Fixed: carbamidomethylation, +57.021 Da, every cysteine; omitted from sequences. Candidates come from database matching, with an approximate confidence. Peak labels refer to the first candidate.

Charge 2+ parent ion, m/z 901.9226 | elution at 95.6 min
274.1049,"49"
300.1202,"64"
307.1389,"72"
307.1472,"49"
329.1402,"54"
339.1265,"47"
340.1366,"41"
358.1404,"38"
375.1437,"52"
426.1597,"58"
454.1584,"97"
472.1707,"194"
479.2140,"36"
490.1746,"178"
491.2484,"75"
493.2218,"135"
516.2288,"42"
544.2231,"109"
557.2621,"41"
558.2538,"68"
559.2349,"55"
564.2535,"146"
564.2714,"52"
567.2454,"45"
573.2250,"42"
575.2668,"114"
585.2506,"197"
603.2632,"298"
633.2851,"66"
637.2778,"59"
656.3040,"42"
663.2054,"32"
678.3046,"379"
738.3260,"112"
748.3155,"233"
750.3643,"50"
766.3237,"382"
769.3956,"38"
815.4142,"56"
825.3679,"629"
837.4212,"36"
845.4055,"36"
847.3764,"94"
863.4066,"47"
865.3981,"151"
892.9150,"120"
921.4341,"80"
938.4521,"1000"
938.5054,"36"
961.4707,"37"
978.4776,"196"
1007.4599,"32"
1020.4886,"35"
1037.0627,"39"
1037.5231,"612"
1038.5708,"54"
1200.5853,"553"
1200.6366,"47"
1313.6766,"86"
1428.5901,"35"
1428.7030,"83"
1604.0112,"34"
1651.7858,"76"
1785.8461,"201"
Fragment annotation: b3 = 274.1049; y2 = 307.1472; b4 = 375.1437; b5-H2O = 472.1707; b5 = 490.1746; DLYV internal = 491.2484; y3 = 493.2218; y4 = 564.2535; a6 = 575.2668; b6-H2O = 585.2506; b6 = 603.2632; y5 = 678.3046; a7 = 738.3260; b7-H2O = 748.3155; b7 = 766.3237; y6 = 825.3679; b8-H2O = 847.3764; b8 = 865.3981; parent-H2O^2+ = 892.9150; y7-NH3 = 921.4341; y7 = 938.4521; b9 = 978.4776; y8-NH3 = 1020.4886; y8 = 1037.5231; y9 = 1200.5853; y10 = 1313.6766; y11 = 1428.7030
Peptide call: DGTTDLYVLFNAWCK - 0.99
Elemental formula: C82H119N19O25S
Calculated mass: 1801.8345 Da
Error: -2.1 ppm
Explained intensity: 76%
Bond coverage: 11 of 14
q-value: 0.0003
Source protein: Transglutaminase-like domain-containing protein (LOC116057795, A0A8C9YM72)
Protein positions: 119-133

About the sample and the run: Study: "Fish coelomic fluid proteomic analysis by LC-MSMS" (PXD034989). Digestion enzyme: trypsin. Tandem mass spectra were obtained on timsTOF Pro.